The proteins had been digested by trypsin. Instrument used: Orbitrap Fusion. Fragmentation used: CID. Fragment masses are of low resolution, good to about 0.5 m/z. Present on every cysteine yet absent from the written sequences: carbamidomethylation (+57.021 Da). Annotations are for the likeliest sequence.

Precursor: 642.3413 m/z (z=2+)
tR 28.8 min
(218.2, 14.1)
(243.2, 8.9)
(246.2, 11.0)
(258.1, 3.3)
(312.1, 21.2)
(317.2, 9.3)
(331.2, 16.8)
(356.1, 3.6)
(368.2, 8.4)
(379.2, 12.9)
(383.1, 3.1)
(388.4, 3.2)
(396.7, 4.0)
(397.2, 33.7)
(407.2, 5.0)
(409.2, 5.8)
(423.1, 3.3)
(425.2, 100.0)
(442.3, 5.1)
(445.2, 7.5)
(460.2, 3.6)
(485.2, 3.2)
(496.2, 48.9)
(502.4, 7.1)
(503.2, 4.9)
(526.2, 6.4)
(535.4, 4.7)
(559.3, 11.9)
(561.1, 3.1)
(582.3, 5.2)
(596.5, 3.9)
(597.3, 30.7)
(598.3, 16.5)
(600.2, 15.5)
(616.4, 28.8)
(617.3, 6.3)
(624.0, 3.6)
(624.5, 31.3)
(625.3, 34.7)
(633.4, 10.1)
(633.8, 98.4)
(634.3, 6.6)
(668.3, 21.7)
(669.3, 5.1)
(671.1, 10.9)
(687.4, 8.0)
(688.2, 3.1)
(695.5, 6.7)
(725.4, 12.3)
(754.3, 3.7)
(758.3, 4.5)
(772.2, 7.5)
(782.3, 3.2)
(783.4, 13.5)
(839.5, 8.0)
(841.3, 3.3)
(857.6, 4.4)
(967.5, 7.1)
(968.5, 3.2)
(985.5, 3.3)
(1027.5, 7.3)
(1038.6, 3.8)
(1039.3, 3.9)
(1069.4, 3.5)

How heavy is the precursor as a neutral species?
1282.668 Da, from (m/z − 1.00728) × 2.

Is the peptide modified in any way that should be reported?
No.

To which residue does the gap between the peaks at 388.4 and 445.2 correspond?
Spacing 56.8 -> glycine (G), residue mass 57.0.

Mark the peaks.
y2	246.2
y3	317.2
b5	356.1
y4	388.4
b6-H2O	409.2
y5	445.2
y6-NH3	485.2
y6	502.4
b7	526.2
y7	559.3
b8	597.3
y8	616.4
y8 iso1	617.3
prec-H2O++	633.4
b9	668.3
y9	687.4
b10	725.4
y10	758.3
b12	839.5
y11	857.6
b14	967.5
b14 iso1	968.5
b15	1038.6

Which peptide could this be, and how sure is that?
AAAAAAVAAGGGGAAAR, confident

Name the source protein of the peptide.
Uncharacterized protein (AB1Y20_002735, A0AB34JBN0), residues 678 to 694.